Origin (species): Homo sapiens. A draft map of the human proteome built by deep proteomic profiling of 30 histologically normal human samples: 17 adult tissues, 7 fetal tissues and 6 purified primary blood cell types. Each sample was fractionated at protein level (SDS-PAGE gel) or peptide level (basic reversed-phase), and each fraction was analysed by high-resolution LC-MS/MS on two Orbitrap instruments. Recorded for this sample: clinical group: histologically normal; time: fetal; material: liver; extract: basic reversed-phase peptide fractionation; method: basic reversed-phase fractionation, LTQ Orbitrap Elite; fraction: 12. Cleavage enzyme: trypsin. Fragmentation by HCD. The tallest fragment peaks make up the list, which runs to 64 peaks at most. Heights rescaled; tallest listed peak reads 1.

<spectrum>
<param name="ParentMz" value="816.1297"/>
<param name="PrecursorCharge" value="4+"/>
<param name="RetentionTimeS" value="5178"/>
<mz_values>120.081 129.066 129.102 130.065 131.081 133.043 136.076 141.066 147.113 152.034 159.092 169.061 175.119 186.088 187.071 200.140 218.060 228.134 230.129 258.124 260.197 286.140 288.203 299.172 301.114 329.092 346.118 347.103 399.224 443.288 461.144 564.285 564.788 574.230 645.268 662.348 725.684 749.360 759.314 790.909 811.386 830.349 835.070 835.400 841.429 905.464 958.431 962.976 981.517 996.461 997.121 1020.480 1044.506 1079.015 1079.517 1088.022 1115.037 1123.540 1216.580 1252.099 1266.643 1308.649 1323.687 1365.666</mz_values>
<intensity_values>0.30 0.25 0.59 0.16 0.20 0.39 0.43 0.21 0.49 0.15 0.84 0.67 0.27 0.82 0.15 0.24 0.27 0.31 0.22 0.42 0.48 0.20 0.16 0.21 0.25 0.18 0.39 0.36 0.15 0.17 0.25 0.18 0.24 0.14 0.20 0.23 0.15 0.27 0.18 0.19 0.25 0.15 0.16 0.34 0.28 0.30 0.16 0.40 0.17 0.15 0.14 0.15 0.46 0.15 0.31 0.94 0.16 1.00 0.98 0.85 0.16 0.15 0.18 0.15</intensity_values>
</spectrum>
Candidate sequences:
#1 GQC(cam)GENLAWASYDQTGKEVADRWYSEIK (prob. 99%)
Share of listed intensity explained: 82%
Observed mass: 3260.490 Da
Order taken from the database: G1-Q2, G4-E5, G16-E18, V19-D21, R22-S25
Interpreted peaks: 1123.540 (y(19)(2+)); 1216.580 (y(20)(2+)); 1088.022 (y(18)(2+)); 1252.099 (y(21)(2+)); 159.092 (immonium W); 186.088 (b(2)); 169.061 (b(2)-NH3); 129.102 (y(1)-H2O); 147.113 (y(1)); 260.197 (y(2)); 1044.506 (y(17)(2+)); 136.076 (immonium Y); 258.124 (int(AW)); 962.976 (y(16)(2+)); 346.118 (b(3)); 133.043 (immonium C(cam)); 347.103 (int(C(cam)GE)); 835.400 (y(21)(3+) 13C); 228.134 (int(NL)); 1079.517 (y(8)-NH3); 905.464 (y(15)(2+)); 841.429 (y(14)(2+)); 218.060 (int(C(cam)G)); 749.360 (y(19)(3+)); 461.144 (int(C(cam)GEN)); 301.114 (int(GEN)); 811.386 (y(20)(3+)); 200.140 (int(NL-CO)); 230.129 (y(4)-NH3(2+)); 299.172 (int(NLA)); 286.140 (int(VAD)); 790.909 (y(13)(2+)); 759.314 (b(7)); 329.092 (b(3)-NH3); 981.517 (y(7)); 1115.037 (y(19)-NH3(2+)); 958.431 (b(25)(3+)); 835.070 (y(21)(3+)); 1266.643 (y(10)); 1079.015 (y(18)-H2O(2+)); 725.684 (y(18)(3+)); 1308.649 (y(22)(2+)); 187.071 (int(GE)); 830.349 (b(8)); 1365.666 (y(23)(2+))